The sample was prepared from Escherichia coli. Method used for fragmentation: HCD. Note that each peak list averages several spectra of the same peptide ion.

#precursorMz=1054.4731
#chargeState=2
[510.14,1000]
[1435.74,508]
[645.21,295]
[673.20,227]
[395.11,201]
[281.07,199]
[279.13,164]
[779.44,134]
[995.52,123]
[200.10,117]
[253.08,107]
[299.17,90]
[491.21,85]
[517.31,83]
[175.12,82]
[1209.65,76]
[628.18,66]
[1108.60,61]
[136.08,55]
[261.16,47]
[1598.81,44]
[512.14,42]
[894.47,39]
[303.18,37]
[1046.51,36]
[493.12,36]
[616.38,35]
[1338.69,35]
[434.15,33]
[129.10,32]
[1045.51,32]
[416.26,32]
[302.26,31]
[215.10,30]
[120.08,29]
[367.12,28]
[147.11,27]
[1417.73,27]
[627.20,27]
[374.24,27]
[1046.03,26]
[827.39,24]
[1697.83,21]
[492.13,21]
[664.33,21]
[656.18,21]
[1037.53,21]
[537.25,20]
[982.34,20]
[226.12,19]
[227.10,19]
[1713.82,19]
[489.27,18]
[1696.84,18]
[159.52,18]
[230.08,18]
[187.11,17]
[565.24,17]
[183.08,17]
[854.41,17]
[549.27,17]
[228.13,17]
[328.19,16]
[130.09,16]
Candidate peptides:
1. C[+39.9949]HNDYPETITDYVTLQR	0.99
Monoisotopic mass: 2106.9317 Da | Explained intensity: 76% | Bonds covered: 15 of 16 | Protein: Type 1 fimbrin D-mannose specific adhesin (fimH, P08191) | Location: 65-81 | Taxon: Escherichia coli | Order not shown by the fragments: C1-H2
Annotated peaks:
m/z 136.08: imm(Y)
m/z 175.12: y1
m/z 227.10: internal-PE
m/z 230.08: internal-ND
m/z 253.08: a2
m/z 281.07: b2
m/z 303.18: y2
m/z 367.12: a3
m/z 395.11: b3
m/z 416.26: y3
m/z 491.21: internal-YPET
m/z 492.13: b4-H2O
m/z 493.12: b4-NH3
m/z 510.14: b4
m/z 517.31: y4
m/z 616.38: y5
m/z 645.21: a5
m/z 656.18: b5-NH3
m/z 673.20: b5
m/z 779.44: y6
m/z 894.47: y7
m/z 982.34: b8-H2O
m/z 995.52: y8
m/z 1108.60: y9
m/z 1209.65: y10
m/z 1338.69: y11
m/z 1417.73: y12-H2O
m/z 1435.74: y12
m/z 1598.81: y13
m/z 1713.82: y14